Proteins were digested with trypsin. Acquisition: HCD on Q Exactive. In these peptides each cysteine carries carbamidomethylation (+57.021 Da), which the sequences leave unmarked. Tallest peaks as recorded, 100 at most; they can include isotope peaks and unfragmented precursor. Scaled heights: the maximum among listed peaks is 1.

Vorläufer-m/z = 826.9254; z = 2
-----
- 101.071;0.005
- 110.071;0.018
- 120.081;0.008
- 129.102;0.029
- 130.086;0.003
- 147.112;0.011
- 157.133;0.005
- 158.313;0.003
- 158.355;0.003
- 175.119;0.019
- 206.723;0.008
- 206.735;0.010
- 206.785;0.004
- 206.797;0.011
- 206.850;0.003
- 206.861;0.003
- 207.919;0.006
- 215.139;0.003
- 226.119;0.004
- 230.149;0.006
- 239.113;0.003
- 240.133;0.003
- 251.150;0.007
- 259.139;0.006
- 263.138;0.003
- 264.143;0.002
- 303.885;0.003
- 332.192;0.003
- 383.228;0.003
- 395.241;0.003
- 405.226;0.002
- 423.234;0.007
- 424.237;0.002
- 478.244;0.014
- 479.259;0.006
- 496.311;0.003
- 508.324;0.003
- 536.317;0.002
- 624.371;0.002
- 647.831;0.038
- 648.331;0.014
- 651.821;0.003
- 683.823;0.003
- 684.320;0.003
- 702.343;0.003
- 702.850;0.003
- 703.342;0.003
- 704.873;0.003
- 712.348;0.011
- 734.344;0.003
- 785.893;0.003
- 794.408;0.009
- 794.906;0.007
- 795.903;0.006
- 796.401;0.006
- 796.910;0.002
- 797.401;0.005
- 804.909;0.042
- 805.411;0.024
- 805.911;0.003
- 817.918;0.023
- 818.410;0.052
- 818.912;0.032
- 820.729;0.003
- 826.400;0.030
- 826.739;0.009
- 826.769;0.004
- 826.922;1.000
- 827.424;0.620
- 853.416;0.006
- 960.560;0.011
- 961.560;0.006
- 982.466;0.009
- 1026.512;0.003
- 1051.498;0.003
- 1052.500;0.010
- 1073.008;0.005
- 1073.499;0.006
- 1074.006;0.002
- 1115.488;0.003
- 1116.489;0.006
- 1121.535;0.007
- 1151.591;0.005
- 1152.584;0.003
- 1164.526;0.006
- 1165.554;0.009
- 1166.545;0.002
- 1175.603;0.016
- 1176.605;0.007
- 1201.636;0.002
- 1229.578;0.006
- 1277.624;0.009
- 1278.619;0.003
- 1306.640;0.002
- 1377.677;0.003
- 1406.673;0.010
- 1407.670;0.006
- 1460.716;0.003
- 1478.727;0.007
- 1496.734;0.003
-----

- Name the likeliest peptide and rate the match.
  TKEGVREVFEMATR
Confidence: very strong, 99%

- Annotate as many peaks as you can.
  Imm-F (120.081) | y1 (175.119) | b2 (230.149) | y2-NH3 (259.139) | y4 (478.244) | y11²⁺ (647.831) | y11²⁺+i (648.331) | y12-H2O²⁺ (703.342) | y12²⁺ (712.348) | precursor-H2O²⁺ (817.918) | precursor-NH3²⁺ (818.410) | precursor-NH3²⁺+i (818.912) | precursor²⁺ (826.922) | precursor²⁺+i (827.424) | y7 (853.416) | y8 (982.466) | y9-NH3 (1121.535) | b10 (1175.603) | b10+i (1176.605) | y11-NH3 (1277.624) | y11-NH3+i (1278.619) | b11 (1306.640) | b12 (1377.677) | y12-NH3 (1406.673) | y12-NH3+i (1407.670) | b13-H2O (1460.716) | b13 (1478.727)

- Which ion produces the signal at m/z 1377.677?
  m/z 1377.677 is due to b12, that is, the first 12 residues (TKEGVREVFEMA), charge 1+.

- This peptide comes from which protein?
  Rho-related GTP-binding protein RhoC (RHOC, P08134), residues 163 to 176.

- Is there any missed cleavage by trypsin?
  Missed after K2 and R6; count 2.

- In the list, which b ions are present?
  b2, b10, b11, b12 and b13.